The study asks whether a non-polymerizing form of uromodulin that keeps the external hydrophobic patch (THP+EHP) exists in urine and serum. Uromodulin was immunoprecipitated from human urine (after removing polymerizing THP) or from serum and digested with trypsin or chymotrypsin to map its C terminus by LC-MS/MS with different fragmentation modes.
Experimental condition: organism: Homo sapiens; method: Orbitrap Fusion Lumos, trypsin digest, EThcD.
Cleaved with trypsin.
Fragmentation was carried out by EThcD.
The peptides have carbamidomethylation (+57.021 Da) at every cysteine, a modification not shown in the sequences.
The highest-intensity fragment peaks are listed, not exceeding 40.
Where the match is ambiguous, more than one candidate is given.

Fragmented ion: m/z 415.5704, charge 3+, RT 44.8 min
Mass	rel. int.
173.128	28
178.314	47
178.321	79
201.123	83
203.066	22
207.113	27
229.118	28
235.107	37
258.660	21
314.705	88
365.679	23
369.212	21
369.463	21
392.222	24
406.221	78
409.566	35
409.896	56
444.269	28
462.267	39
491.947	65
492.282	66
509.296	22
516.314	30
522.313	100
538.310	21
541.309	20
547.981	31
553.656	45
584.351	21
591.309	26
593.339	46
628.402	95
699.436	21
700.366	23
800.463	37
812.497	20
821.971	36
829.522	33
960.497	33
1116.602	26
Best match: LRDGVLESISR
How sure: 0.90
Monoisotopic mass: 1243.6884 Da
Precursor mass error: +0.7 ppm
Bonds covered: 4 of 10
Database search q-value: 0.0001
Order not fixed by the main ion series: L1-V5, S8-I9, S10-R11
Annotation: 392.222 [b7^2], 409.566 [parent-H2O^3], 409.896 [parent-NH3^3], 462.267 [y4], 492.282 [b9^2], 541.309 [b5], 591.309 [y5], 800.463 [c7], 960.497 [z9+H], 1116.602 [z10+H]